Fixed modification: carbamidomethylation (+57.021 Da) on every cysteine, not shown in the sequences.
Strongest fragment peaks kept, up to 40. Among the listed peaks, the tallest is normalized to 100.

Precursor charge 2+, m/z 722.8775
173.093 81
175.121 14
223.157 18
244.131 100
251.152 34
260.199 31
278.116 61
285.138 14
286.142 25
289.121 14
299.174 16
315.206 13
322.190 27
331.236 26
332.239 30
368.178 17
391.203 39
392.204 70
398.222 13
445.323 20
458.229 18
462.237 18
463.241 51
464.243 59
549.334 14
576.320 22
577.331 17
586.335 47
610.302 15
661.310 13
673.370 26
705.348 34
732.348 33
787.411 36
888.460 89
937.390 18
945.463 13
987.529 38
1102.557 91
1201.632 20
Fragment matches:
m/z 173.093: b2+
m/z 175.121: y1+
m/z 244.131: b3+
m/z 286.142: int AVD
m/z 458.229: b5+
m/z 586.335: y6+
m/z 673.370: y7+
m/z 787.411: y8+
m/z 888.460: y9+
m/z 987.529: y10+
m/z 1102.557: y11+
m/z 1201.632: y12+
Plausible peptides:
* TAAVDVTNSPGLSGR: 0.99
Modified residues: none | Monoisotopic mass: 1443.7318 Da | Mass error: +6.0 ppm | Explained intensity: 44% | Bond coverage: 9 of 14 | Protein's organism: Bombyx mori | Observed mass: 1443.740 Da | Stretches of unproven order: T1-A2, P10-G14

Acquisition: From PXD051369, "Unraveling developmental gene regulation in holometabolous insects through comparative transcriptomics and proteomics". Species of origin: Bombyx mori. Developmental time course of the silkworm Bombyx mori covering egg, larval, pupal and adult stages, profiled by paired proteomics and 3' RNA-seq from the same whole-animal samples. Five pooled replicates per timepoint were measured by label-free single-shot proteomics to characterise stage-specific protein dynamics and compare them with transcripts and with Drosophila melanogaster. The sample: material: whole animal; time: egg, freshly laid (white); stage: egg. The peptides come from proteins digested with trypsin. Spectra were recorded on Orbitrap Exploris 480 using HCD fragmentation.